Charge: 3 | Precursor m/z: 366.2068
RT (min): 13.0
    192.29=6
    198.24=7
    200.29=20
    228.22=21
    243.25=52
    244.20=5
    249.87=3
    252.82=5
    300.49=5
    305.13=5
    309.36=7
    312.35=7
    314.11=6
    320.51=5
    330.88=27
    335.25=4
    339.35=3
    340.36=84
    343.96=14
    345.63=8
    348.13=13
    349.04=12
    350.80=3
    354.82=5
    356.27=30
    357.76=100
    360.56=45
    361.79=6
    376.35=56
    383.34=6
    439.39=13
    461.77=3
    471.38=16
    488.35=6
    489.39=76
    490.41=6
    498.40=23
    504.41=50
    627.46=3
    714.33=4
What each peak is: y2 (312.35), y3 (383.34), y3++ (192.29), y4 (498.40), y4++ (249.87), b2 (471.38), b4++ (357.76), b6++ (461.77), parent-H2O+++ (360.56)
Candidate: [TMT6plex]-QLQDAHR (firm, 99%)
Order taken from the database: Q1-L2

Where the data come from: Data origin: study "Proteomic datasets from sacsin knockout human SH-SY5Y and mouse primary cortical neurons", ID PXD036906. Biological source: Mus musculus. Proteolysis was carried out with trypsin. Fragmentation type: CID. Expect fragment mass errors of up to 0.5 m/z.